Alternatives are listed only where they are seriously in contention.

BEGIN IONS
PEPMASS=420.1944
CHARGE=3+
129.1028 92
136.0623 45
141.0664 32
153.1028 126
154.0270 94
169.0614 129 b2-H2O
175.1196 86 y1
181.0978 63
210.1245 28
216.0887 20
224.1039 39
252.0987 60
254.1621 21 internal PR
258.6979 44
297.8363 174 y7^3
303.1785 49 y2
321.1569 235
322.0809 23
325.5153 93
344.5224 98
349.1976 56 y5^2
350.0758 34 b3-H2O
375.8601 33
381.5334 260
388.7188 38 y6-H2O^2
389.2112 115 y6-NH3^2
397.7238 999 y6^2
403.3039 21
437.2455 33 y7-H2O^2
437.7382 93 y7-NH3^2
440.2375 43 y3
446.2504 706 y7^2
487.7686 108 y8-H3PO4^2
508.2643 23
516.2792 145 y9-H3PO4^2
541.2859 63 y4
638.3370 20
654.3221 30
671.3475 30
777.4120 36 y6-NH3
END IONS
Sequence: EGT(+79.97)PPRTHQR - 0.99
Formula: C48H80N19O19P; Error: -0.1 ppm; Share of listed intensity explained: 66%; Neutral mass: 1257.561 Da; Order not shown by the fragments: E1-T3

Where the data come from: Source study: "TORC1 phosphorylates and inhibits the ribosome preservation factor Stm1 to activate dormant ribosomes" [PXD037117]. Species in the dataset: Saccharomyces cerevisiae and Homo sapiens. Conditions of this sample: extract: phosphopeptides (Fe(III)-IMAC enrichment). Spectra from Orbitrap Fusion Lumos.